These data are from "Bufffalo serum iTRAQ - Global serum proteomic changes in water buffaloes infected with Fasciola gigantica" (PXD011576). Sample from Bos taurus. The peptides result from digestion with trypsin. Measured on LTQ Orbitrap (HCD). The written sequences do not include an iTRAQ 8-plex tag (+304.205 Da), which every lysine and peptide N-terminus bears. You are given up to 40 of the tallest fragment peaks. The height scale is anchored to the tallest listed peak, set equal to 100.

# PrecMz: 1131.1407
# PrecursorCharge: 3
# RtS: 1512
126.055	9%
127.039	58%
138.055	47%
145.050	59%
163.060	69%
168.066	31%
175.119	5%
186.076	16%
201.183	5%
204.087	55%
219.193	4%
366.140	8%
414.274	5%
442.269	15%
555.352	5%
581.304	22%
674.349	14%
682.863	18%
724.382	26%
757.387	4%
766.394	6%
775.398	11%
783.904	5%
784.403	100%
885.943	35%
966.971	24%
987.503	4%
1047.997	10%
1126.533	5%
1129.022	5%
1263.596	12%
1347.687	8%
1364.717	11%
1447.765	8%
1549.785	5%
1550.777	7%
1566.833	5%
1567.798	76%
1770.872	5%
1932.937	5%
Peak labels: 138.06: oxonium HexNAc fragment, 168.07: oxonium HexNAc-2H2O, 175.12: y(1), 186.08: oxonium HexNAc-H2O, 204.09: oxonium HexNAc, 366.14: oxonium HexHexNAc, 414.27: a(1), 442.27: b(1), 555.35: b(2), 581.30: y(5), 682.86: Y0 2+, 784.40: Y1 2+, 885.94: Y2 2+, 966.97: Y3 2+, 1048.00: Y4 2+, 1129.02: Y5 2+, 1364.72: Y0, 1567.80: Y1, 1770.87: Y2, 1932.94: Y3
ID: HLN[Glycan:HexNAc2Hex10]DTFSAR, probability 90%
Chemical formula: C128[13C]7H219N20[15N]O78
Precursor error: -0.5 ppm
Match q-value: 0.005
Measured neutral mass: 3390.400 Da